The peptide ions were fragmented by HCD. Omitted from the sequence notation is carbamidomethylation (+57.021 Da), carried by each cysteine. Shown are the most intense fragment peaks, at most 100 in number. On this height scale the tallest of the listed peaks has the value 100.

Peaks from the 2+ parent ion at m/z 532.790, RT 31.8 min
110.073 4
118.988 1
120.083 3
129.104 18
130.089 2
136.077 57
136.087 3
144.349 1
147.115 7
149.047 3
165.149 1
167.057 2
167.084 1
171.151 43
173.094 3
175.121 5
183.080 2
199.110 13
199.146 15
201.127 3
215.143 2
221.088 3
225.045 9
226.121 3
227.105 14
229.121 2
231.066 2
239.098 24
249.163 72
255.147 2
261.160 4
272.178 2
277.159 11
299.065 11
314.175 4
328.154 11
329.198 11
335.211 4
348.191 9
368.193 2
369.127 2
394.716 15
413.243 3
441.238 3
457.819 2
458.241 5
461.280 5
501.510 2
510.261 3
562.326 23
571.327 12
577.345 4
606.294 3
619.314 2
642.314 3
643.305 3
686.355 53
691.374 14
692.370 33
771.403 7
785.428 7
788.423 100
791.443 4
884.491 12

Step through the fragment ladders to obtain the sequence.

In neutral form, the 2+ precursor at m/z 532.790 has a mass of 1063.565 Da.

y ladder, read from the C-terminal end, beginning with water plus a proton (19.018):
y1 147.115: +128.097 = K
y2 261.160: +114.045 = N
y3 348.191: +87.031 = S
y4 461.280: +113.089 = L/I
y5 562.326: +101.046 = T
y6 691.374: +129.048 = E
y7 788.423: +97.049 = P
From: last y ion; to: whole peptide (MH+); difference: 276.15 = a gap consistent with L/I + Y

Sequence with mass gaps: (276.15 Da)PETLSNK. Leu and Ile weigh the same, so both are written L.

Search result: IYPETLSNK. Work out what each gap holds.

The gap of 276.15 is IY, calculated 276.147.
Whole peptide: calculated 1063.555 Da, measured 1063.565.

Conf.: 99%
Explained peaks: y1 at 147.115; y2 at 261.160; y3 at 348.191; y4 at 461.280; y5 at 562.326; y6 at 691.374; y7 at 788.423; y7 2+ at 394.716; b2 at 277.159; y1-H2O at 129.104; y1-NH3 at 130.089; y7-NH3 at 771.403; a2 at 249.163; int(PE-CO) at 199.110; int(LS) at 201.127; int(TL) at 215.143; int(PE) at 227.105; int(PET) at 328.154; int(PETL) at 441.238; int(PETLSN) at 642.314; imm(Y) at 136.077